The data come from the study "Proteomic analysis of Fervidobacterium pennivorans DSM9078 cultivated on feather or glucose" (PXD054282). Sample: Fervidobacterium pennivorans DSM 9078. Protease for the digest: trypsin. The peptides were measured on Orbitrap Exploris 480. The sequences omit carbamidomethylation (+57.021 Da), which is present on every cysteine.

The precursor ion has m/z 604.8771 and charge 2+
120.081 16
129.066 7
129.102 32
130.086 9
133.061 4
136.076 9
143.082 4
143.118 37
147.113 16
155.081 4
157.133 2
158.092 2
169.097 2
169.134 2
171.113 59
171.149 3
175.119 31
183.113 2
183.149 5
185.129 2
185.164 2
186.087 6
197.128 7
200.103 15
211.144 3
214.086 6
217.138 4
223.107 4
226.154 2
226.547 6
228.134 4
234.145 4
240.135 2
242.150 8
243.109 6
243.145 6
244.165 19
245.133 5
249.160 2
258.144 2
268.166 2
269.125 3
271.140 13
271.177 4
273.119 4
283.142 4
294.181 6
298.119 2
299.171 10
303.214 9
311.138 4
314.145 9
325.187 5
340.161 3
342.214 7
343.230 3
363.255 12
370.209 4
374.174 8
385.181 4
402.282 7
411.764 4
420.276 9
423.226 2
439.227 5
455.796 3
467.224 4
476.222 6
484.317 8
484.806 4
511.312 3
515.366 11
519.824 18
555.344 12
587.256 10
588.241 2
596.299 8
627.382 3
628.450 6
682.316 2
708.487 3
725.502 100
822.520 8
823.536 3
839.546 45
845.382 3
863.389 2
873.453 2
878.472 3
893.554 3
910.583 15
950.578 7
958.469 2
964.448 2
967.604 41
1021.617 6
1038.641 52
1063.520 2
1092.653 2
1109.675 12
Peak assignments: y1 +R 175.119, y2 +K 303.214, y3 +V 402.282, y4 +L 515.366, y5 +I 628.450, y6 +P 725.502, y6^2+ 363.255, y7 +N 839.546, y7^2+ 420.276, y8 +A 910.583, y8^2+ 455.796, y9 +G 967.604, y10 +A 1038.641, y10^2+ 519.824, y11 +A 1109.675, y11^2+ 555.344, b2 +VA 171.113, b3 +A 242.150, b4 +G 299.171, b5 +A 370.209, y1-17 158.092, y7-17 822.520, y7-17^2+ 411.764, y8-17 893.554, y9-17 950.578, y10-17 1021.617, y10-17^2+ 511.312, y11-17 1092.653, b6-17 467.224, a2 143.118, a4 271.177, a5 342.214, int(AG) 129.066, int(AA) 143.082, int(PI-28) 183.149, int(AN) 186.087, int(AAG) 200.103, int(PI) 211.144, int(GAN) 243.109, int(AAGA) 271.140, int(ANP) 283.142, int(AGAN) 314.145, int(NPI) 325.187, int(GANP) 340.161
Proposed peptide: VAAGANPILVKR, 99%
Precursor error: -0.4 ppm | Share of listed intensity explained: 69% | Bond coverage: 11 of 11 | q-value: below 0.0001 | Protein's organism: Fervidobacterium pennivorans | Neutral mass: 1207.740 Da | Residues whose order the peaks leave open: none